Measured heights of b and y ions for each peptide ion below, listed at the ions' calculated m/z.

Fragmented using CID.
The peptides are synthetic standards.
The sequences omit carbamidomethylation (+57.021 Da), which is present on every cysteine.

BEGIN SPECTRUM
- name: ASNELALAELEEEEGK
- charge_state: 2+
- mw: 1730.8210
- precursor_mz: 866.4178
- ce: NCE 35
n	m/z	Abundance	ion
1	273.119	3	b3+
2	333.177	46	y3+
3	402.162	34	b4+
4	462.219	109	y4+
5	515.246	91	b5+
6	517.238	4	y9++
7	586.283	143	b6+
8	591.262	218	y5+
9	609.298	5	y11++
10	699.367	229	b7+
11	720.305	382	y6+
12	730.362	3	y13++
13	770.404	284	b8+
14	787.383	32	y14++
15	830.899	11	y15++
16	833.389	376	y7+
17	899.447	188	b9+
18	962.431	722	y8+
19	1012.531	236	b10+
20	1033.468	999	y9+
21	1141.573	185	b11+
22	1146.552	586	y10+
23	1217.590	466	y11+
24	1270.616	112	b12+
25	1330.674	121	y12+
26	1399.659	101	b13+
27	1459.716	18	y13+
28	1528.701	122	b14+
29	1573.759	2	y14+
30	1585.723	22	b15+
31	1660.791	1	y15+
END SPECTRUM

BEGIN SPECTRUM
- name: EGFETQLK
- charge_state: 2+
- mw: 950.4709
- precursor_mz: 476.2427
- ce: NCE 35
n	m/z	Abundance	ion
1	147.113	278	y1+
2	187.071	19	b2+
3	245.155	4	y4++
4	260.197	282	y2+
5	309.676	3	y5++
6	334.140	42	b3+
7	383.211	272	y6++
8	388.255	381	y3+
9	411.721	6	y7++
10	463.182	37	b4+
11	489.303	999	y4+
12	564.230	6	b5+
13	618.346	288	y5+
14	692.289	20	b6+
15	765.414	72	y6+
16	805.373	30	b7+
17	822.436	14	y7+
END SPECTRUM

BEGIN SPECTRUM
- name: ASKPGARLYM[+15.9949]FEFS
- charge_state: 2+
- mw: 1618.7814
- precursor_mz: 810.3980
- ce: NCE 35
n	m/z	Abundance	ion
1	253.118	24	y2+
2	287.171	17	b3+
3	382.161	21	y3+
4	384.224	6	b4+
5	391.238	1	b8++
6	441.246	4	b5+
7	512.283	14	b6+
8	529.229	26	y4+
9	546.287	27	b10++
10	554.760	4	y8++
11	590.279	4	y9++
12	618.790	5	y10++
13	619.821	93	b11++
14	667.316	68	y11++
15	668.384	48	b7+
16	676.265	46	y5+
17	684.342	783	b12++
18	731.363	215	y12++
19	757.877	999	b13++
20	774.879	46	y13++
21	781.468	198	b8+
22	839.328	14	y6+
23	944.531	146	b9+
24	952.412	37	y7+
25	1091.567	142	b10+
26	1108.513	30	y8+
27	1179.550	14	y9+
28	1236.572	37	y10+
29	1238.635	58	b11+
30	1333.625	571	y11+
31	1367.678	78	b12+
32	1461.719	3	y12+
33	1514.746	1	b13+
END SPECTRUM

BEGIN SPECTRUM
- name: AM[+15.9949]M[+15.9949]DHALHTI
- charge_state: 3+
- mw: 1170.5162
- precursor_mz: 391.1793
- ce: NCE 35
n	m/z	Abundance	ion
1	132.102	27	y1+
2	219.080	46	b2+
3	233.150	89	y2+
4	242.150	8	y4++
5	277.668	51	y5++
6	309.604	113	b5++
7	345.123	75	b6++
8	346.198	95	y6++
9	366.115	21	b3+
10	370.208	999	y3+
11	401.665	11	b7++
12	403.711	32	y7++
13	470.194	265	b8++
14	477.229	424	y8++
15	481.142	30	b4+
16	483.293	32	y4+
17	520.718	244	b9++
18	550.747	309	y9++
19	554.330	77	y5+
20	618.201	11	b5+
21	689.238	3	b6+
22	691.389	3	y6+
23	802.322	14	b7+
24	806.416	2	y7+
END SPECTRUM

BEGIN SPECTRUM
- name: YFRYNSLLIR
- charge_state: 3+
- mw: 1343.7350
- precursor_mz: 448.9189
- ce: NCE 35
n	m/z	Abundance	ion
1	175.119	28	y1+
2	201.147	48	y3++
3	234.124	6	b3++
4	257.689	37	y4++
5	288.203	266	y2+
6	311.139	51	b2+
7	315.655	7	b4++
8	358.227	2	y6++
9	372.677	57	b5++
10	401.287	999	y3+
11	416.193	92	b6++
12	439.758	22	y7++
13	467.240	27	b3+
14	472.735	171	b7++
15	514.371	198	y4+
16	517.809	381	y8++
17	529.277	46	b8++
18	585.819	9	b9++
19	591.343	150	y9++
20	601.403	95	y5+
21	630.303	16	b4+
22	715.446	8	y6+
23	744.346	48	b5+
24	831.378	93	b6+
25	878.509	4	y7+
26	944.462	26	b7+
27	1057.547	2	b8+
END SPECTRUM

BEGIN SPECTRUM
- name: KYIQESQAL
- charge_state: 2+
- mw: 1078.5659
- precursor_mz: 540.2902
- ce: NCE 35
n	m/z	Abundance	ion
1	203.139	167	y2+
2	267.158	1	b4++
3	292.166	31	b2+
4	331.198	40	y3+
5	375.195	9	b6++
6	405.250	282	b3+
7	418.230	189	y4+
8	439.224	88	b7++
9	474.743	999	b8++
10	533.308	14	b4+
11	547.272	96	y5+
12	662.351	320	b5+
13	675.331	240	y6+
14	749.383	113	b6+
15	788.415	40	y7+
16	877.441	476	b7+
17	948.479	400	b8+
18	951.478	3	y8+
END SPECTRUM

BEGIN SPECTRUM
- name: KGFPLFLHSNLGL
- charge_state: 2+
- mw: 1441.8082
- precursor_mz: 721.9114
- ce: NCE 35
n	m/z	Abundance	ion
1	302.207	31	y3+
2	333.192	68	b3+
3	402.244	1	b7++
4	416.250	12	y4+
5	430.245	9	b4+
6	470.774	46	b8++
7	503.282	49	y5+
8	514.290	36	b9++
9	543.329	98	b5+
10	555.819	21	y10++
11	571.311	452	b10++
12	627.853	999	b11++
13	629.353	54	y11++
14	640.341	260	y6+
15	656.364	639	b12++
16	657.864	15	y12++
17	690.397	177	b6+
18	753.425	125	y7+
19	803.481	254	b7+
20	900.494	81	y8+
21	940.540	270	b8+
22	1013.578	25	y9+
23	1027.572	75	b9+
24	1110.631	234	y10+
25	1141.615	44	b10+
26	1254.699	4	b11+
27	1257.699	27	y11+
28	1311.721	3	b12+
29	1314.720	80	y12+
END SPECTRUM

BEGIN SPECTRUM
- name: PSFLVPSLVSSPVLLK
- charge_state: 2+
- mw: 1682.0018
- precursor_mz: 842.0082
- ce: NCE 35
n	m/z	Abundance	ion
1	260.197	2	y2+
2	332.160	52	b3+
3	373.281	6	y3+
4	445.245	178	b4+
5	472.349	1	y4+
6	478.313	1	y9++
7	544.313	330	b5+
8	569.402	21	y5+
9	570.355	18	y11++
10	619.890	7	y12++
11	641.366	12	b6+
12	656.434	30	y6+
13	676.432	1	y13++
14	728.398	9	b7+
15	743.466	50	y7+
16	749.966	5	y14++
17	793.482	1	y15++
18	940.550	27	b9+
19	955.619	11	y9+
20	1027.582	16	b10+
21	1042.651	18	y10+
22	1114.614	11	b11+
23	1139.703	999	y11+
24	1211.667	1	b12+
25	1238.772	70	y12+
26	1310.735	7	b13+
27	1351.856	12	y13+
28	1423.820	5	b14+
29	1498.924	3	y14+
30	1536.904	8	b15+
31	1585.956	2	y15+
END SPECTRUM

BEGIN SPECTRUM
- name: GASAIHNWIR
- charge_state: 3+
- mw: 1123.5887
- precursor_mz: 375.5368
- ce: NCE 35
n	m/z	Abundance	ion
1	129.066	65	b2+
2	144.605	1	y2++
3	175.119	14	y1+
4	216.098	11	b3+
5	237.645	1	y3++
6	269.143	28	b6++
7	287.135	10	b4+
8	288.203	12	y2+
9	294.666	14	y4++
10	326.164	1	b7++
11	363.196	18	y5++
12	400.219	2	b5+
13	419.738	97	y6++
14	455.256	96	y7++
15	474.282	14	y3+
16	498.772	999	y8++
17	534.291	2	y9++
18	537.278	2	b6+
19	588.325	7	y4+
20	651.321	4	b7+
21	725.384	1	y5+
22	838.468	1	y6+
END SPECTRUM

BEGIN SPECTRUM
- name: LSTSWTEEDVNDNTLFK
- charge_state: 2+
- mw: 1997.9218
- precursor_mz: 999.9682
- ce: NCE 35
n	m/z	Abundance	ion
1	294.181	40	y2+
2	302.171	14	b3+
3	389.203	11	b4+
4	407.265	106	y3+
5	508.313	102	y4+
6	533.264	21	y9++
7	575.282	60	b5+
8	622.356	213	y5+
9	662.307	21	y11++
10	676.330	43	b6+
11	737.383	240	y6+
12	805.373	131	b7+
13	805.870	131	y13++
14	849.386	85	y14++
15	851.426	999	y7+
16	899.910	158	y15++
17	934.415	187	b8+
18	943.426	43	y16++
19	950.494	373	y8+
20	1049.442	172	b9+
21	1065.521	698	y9+
22	1148.511	158	b10+
23	1194.564	613	y10+
24	1262.554	85	b11+
25	1323.606	637	y11+
26	1377.580	119	b12+
27	1424.654	999	y12+
28	1491.623	61	b13+
29	1592.671	85	b14+
30	1610.733	182	y13+
31	1697.765	70	y14+
32	1705.755	87	b15+
33	1798.813	16	y15+
34	1852.824	55	b16+
END SPECTRUM

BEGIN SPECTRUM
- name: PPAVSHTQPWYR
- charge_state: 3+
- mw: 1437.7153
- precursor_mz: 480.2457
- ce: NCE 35
n	m/z	Abundance	ion
1	175.119	20	y1+
2	195.113	27	b2+
3	266.150	8	b3+
4	295.158	69	b6++
5	311.161	179	y4++
6	338.182	37	y2+
7	345.682	122	b7++
8	365.218	29	b4+
9	375.190	11	y5++
10	409.711	366	b8++
11	425.714	56	y6++
12	452.250	51	b5+
13	458.238	12	b9++
14	494.243	13	y7++
15	524.262	48	y3+
16	537.759	37	y8++
17	551.277	16	b10++
18	587.294	40	y9++
19	589.309	154	b6+
20	621.314	999	y4+
21	622.812	310	y10++
22	632.809	12	b11++
23	671.339	584	y11++
24	690.357	49	b7+
25	749.373	102	y5+
26	818.416	45	b8+
27	850.421	55	y6+
28	915.468	1	b9+
29	987.480	9	y7+
30	1074.512	11	y8+
31	1101.548	1	b10+
32	1173.580	1	y9+
END SPECTRUM

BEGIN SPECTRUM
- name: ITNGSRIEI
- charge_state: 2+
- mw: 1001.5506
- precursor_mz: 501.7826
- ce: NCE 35
n	m/z	Abundance	ion
1	215.139	322	b2+
2	261.145	46	y2+
3	309.184	3	y5++
4	315.172	6	b6++
5	329.182	30	b3+
6	374.229	37	y3+
7	386.203	78	b4+
8	394.717	152	y7++
9	436.235	526	b8++
10	445.241	205	y8++
11	473.235	153	b5+
12	530.330	46	y4+
13	617.362	77	y5+
14	629.337	80	b6+
15	674.383	254	y6+
16	742.421	256	b7+
17	788.426	999	y7+
18	871.463	233	b8+
19	889.474	145	y8+
END SPECTRUM

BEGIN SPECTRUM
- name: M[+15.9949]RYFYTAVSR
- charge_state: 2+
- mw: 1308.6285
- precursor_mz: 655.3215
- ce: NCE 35
n	m/z	Abundance	ion
1	262.151	137	y2+
2	304.144	80	b2+
3	348.687	2	y6++
4	361.219	68	y3+
5	389.173	13	b5++
6	422.222	17	y7++
7	432.257	166	y4+
8	439.697	32	b6++
9	467.207	25	b3+
10	475.215	30	b7++
11	524.750	53	b8++
12	533.304	326	y5+
13	568.266	57	b9++
14	581.804	144	y9++
15	614.276	516	b4+
16	696.367	364	y6+
17	777.339	86	b5+
18	843.436	435	y7+
19	878.387	72	b6+
20	949.424	295	b7+
21	1006.499	999	y8+
22	1048.492	297	b8+
23	1135.524	266	b9+
END SPECTRUM

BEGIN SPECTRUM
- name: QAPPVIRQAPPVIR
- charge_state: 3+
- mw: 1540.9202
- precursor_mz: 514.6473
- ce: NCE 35
n	m/z	Abundance	ion
1	175.119	17	y1+
2	200.103	49	b2+
3	288.203	10	y2+
4	291.192	276	y5++
5	297.156	5	b3+
6	326.711	13	y6++
7	381.735	58	b7++
8	387.271	6	y3+
9	394.208	3	b4+
10	468.791	191	y8++
11	481.283	27	b9++
12	484.324	106	y4+
13	493.277	55	b5+
14	525.333	201	y9++
15	574.867	38	y10++
16	581.377	714	y5+
17	623.393	249	y11++
18	627.870	3	b12++
19	652.414	30	y6+
20	671.919	999	y12++
21	684.411	4	b13++
22	707.438	29	y13++
23	762.462	96	b7+
24	780.473	18	y7+
25	890.521	3	b8+
26	961.558	1	b9+
27	1254.732	1	b12+
END SPECTRUM